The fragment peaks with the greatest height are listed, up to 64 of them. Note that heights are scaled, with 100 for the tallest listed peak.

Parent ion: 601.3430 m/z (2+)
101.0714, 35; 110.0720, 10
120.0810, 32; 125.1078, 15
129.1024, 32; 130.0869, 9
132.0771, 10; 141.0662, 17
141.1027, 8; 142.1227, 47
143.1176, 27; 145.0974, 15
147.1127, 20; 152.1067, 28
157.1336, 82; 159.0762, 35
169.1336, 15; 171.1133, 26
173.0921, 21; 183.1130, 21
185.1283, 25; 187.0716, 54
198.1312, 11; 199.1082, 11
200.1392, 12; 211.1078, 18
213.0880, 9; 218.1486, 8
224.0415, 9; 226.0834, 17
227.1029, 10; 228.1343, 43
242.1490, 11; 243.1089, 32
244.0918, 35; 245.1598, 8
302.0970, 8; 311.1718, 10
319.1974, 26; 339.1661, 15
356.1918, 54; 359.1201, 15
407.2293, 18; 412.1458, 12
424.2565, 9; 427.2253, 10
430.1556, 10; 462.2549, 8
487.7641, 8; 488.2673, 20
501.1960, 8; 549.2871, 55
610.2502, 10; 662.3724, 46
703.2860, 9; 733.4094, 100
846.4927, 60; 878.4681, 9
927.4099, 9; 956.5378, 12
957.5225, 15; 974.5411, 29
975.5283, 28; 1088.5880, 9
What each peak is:
147.1127 y_1 +K
218.1486 y_2 +A
319.1974 y_3 +T
462.2549 y_4 +E[Methyl]
549.2871 y_5 +S
662.3724 y_6 +L
733.4094 y_7 +A
846.4927 y_8 +L
974.5411 y_9 +Q
1088.5880 y_10 +N
228.1343 b_2 +IN
356.1918 b_3 +Q
129.1024 y_1-H2O
130.0869 y_1-NH3
956.5378 y_9-H2O
957.5225 y_9-NH3
211.1078 b_2-NH3
339.1661 b_3-NH3
200.1392 a_2
101.0714 imm(Q)
Interpretation: INQLALSE[Methyl]TAK
ID confidence: 90%
Alternatives: none found
Mods: methylation on E8; Formula: C52H92N14O18; Calculated mass: 1200.6714 Da; Bond coverage: 10 of 10; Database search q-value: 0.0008; From protein: Uncharacterized protein YdcI (ydcI, O31489); Protein positions: 594-604; Protein's organism: Bacillus subtilis; Measured neutral mass: 1200.671 Da; Order not fixed by the main ion series: none

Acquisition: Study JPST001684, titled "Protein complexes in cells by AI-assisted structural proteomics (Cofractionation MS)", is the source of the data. The sample derives from Bacillus subtilis subsp. subtilis str. 168. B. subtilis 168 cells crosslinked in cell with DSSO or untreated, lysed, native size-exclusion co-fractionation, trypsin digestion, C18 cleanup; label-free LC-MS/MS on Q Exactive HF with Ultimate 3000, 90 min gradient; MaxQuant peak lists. Protease: trypsin.